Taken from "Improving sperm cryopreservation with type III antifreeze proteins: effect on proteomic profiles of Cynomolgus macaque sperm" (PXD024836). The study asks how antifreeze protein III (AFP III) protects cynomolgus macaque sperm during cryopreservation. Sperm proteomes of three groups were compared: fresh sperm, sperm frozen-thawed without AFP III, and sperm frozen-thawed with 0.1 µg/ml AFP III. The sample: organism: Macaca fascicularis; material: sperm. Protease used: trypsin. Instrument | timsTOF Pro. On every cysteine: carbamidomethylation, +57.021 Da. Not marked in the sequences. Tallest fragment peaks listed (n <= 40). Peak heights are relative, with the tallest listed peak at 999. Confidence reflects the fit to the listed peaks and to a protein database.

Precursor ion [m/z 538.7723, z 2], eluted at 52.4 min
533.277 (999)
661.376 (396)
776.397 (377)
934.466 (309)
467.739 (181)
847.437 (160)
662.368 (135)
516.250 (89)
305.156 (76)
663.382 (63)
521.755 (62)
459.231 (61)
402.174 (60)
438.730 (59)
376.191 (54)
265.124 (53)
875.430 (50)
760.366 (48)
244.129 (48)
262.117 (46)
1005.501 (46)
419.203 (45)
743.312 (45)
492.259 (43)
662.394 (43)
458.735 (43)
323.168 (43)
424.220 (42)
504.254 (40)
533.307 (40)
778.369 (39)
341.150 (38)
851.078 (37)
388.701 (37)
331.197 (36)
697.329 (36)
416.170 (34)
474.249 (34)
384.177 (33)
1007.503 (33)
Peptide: AASADKPNFR
ID confidence: 0.99
Modifications: none | Formula: C46H73N15O15 | Precursor mass error: -10.2 ppm | Intensity explained: 70% | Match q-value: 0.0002 | Neutral mass: 1075.530 Da | Peptide ends: one end was not made by the enzyme | Residues whose order the peaks leave open: P7-R10
Peak identities:
- y(4), 533.277
- y(5), 661.376
- y(6), 776.397
- y(6)(2+), 388.701
- y(7), 847.437
- y(7)(2+), 424.220
- y(8), 934.466
- y(8)(2+), 467.739
- y(9), 1005.501
- b(5), 416.170
- y(2)-NH3, 305.156
- y(3)-NH3, 419.203
- y(4)-NH3, 516.250
- y(8)-H2O(2+), 458.735
- NF internal, 262.117